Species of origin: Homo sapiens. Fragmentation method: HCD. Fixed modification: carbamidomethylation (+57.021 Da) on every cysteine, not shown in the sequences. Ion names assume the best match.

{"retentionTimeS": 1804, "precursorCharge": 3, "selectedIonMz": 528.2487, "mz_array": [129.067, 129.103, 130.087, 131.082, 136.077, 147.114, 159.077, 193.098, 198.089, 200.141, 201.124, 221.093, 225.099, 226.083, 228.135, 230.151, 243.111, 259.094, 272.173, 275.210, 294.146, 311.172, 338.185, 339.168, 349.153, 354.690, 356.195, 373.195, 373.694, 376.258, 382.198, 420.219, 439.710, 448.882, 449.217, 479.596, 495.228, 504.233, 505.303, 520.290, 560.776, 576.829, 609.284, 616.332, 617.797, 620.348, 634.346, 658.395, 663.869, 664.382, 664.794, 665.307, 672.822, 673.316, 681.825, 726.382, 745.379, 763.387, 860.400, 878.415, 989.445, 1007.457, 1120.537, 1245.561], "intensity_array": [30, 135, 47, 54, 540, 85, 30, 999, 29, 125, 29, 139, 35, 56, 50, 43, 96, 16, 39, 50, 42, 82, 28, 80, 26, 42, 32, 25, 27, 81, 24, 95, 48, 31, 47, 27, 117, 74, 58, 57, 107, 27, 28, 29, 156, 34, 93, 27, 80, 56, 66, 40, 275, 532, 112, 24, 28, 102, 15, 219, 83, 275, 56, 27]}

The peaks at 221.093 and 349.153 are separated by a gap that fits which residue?
With a residue mass of 128.059, glutamine (Q) matches the gap of 128.060.

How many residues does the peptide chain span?
Its length is 13 residues.

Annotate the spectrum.
y1 +K (147.114) | y2 +K (275.210) | y3 +T (376.258) | y4 +E (505.303) | y5 +E (634.346) | y6 +E (763.387) | y6++ (382.198) | y7 +D (878.415) | y7++ (439.710) | y8 +E (1007.457) | y8++ (504.233) | y9 +I (1120.537) | y9++ (560.776) | y10++ +N (617.797) | y11++ +Q (681.825) | b2 +GY (221.093) | b3 +Q (349.153) | y1-H2O (129.103) | y1-NH3 (130.087) | y5-H2O (616.332) | y6-H2O (745.379) | y6-H2O++ (373.195) | y7-H2O (860.400) | y8-H2O (989.445) | y8-H2O++ (495.228) | y10-NH3++ (609.284) | y11-H2O++ (672.822) | y11-NH3++ (673.316) | a2 (193.098) | NI-CO internal (200.141) | NI internal (228.135) | TK internal (230.151) | QN internal (243.111) | EE internal (259.094) | QNI internal (356.195) | immonium Y (136.077)

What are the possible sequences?
GYQNIEDEEETKK
Confidence: confident, 99%

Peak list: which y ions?
y1, y2, y3, y4, y5, y6, y7, y8, y9, y10 and y11.

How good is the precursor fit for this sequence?
Computed m/z 528.2459, giving +5.3 ppm error.

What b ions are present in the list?
b2 and b3.